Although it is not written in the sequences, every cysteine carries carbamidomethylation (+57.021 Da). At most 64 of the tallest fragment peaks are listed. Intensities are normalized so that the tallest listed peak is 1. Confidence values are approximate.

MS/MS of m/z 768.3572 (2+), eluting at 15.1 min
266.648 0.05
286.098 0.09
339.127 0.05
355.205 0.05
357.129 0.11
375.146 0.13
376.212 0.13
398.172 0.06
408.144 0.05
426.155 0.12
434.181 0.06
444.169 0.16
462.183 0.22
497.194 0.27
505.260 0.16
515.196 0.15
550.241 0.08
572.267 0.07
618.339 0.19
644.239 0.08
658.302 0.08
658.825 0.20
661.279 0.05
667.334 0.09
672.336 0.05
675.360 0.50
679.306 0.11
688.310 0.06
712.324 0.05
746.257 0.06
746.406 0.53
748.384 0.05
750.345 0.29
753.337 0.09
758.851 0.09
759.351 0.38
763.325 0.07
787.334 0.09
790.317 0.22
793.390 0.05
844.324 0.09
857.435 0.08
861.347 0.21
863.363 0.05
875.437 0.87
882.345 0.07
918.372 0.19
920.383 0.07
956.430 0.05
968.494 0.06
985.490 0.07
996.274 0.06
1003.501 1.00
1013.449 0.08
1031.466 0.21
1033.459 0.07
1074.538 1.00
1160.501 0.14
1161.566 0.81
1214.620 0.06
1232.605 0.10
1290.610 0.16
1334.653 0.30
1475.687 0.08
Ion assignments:
* 376.212 = y4+
* 505.260 = y5+ +E
* 618.339 = y6+ +I
* 675.360 = y7+ +G
* 746.406 = y8+ +A
* 875.437 = y9+ +E
* 1003.501 = y10+ +Q
* 1074.538 = y11+ +A
* 1161.566 = y12+ +S
* 1232.605 = y13+ +A
* 667.334 = y14++ +T
* 375.146 = b4+
* 462.183 = b5+ +S
* 661.279 = b7+ +AQ
* 790.317 = b8+ +E
* 861.347 = b9+ +A
* 918.372 = b10+ +G
* 1031.466 = b11+ +I
* 1160.501 = b12+ +E
* 857.435 = y9-H2O+
* 985.490 = y10-H2O+
* 1214.620 = y13-H2O+
* 658.825 = y14-NH3++
* 286.098 = b3-H2O+
* 444.169 = b5-H2O+
* 644.239 = b7-NH3+
* 844.324 = b9-NH3+
* 1013.449 = b11-H2O+
* 759.351 = precursor-H2O++
Top candidate: DSTASAQEAGIEAASK
Match confidence: almost certain
Formula: C61H102N18O28
Calculated mass: 1534.7111 Da
Precursor mass error: -7.3 ppm
Explained intensity: 71%
Cleavages seen: 11 of 15
Protein: Serine/threonine-protein phosphatase (PDIGIT_LOCUS9960, A0A9W4UK85)
Location: 96-111
Protein's organism: Periconia digitata
Observed mass: 1534.700 Da

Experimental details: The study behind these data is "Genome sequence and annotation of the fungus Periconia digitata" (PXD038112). Sample organism: Periconia digitata. Conditions of this sample: strain: Y3 (CNCM I-4278); material: mycelium. The proteins had been digested by trypsin. MS used: timsTOF Pro.